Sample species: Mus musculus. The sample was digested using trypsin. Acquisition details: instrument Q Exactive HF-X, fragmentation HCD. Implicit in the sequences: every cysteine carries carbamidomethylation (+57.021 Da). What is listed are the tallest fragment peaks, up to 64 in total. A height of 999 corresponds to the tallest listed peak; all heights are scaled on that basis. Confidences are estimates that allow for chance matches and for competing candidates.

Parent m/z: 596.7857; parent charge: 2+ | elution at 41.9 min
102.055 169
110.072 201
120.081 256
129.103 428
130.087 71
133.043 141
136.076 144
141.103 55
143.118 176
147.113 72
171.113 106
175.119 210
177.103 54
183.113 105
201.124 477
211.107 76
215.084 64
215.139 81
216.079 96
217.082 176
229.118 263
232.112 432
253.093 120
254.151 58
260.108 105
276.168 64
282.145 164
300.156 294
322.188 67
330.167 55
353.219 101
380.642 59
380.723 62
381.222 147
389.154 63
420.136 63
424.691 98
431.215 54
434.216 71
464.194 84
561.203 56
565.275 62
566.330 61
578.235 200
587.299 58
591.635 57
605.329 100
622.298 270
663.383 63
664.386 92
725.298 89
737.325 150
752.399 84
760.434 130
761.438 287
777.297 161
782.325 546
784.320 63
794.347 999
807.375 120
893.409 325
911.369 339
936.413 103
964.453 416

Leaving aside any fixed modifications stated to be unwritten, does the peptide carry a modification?
No modifications to list.

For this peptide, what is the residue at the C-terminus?
Arginine (R)

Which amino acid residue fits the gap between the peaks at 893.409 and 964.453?
The step is 71.044; alanine (A) has residue mass 71.037 and matches it.

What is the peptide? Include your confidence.
EVAVGDSTGMAR
Match confidence: 99%

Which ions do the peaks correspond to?
y1 = 175.119 | y4 = 434.216 | y6 = 622.298 | y7 = 737.325 | y8 = 794.347 | y9 = 893.409 | y10 = 964.453 | b2 = 229.118 | b3 = 300.156 | b2-H2O = 211.107 | b3-H2O = 282.145 | a1 = 102.055 | a2 = 201.124 | internal-GMA = 260.108
Looks chimeric with: SEITPPPPQPK/2 at m/z 595.83, with y1 = 147.113 | b2 = 217.082 | b3 = 330.167 | b4 = 431.215 | y5 = 566.330 | y6 = 663.383 | y7 = 760.434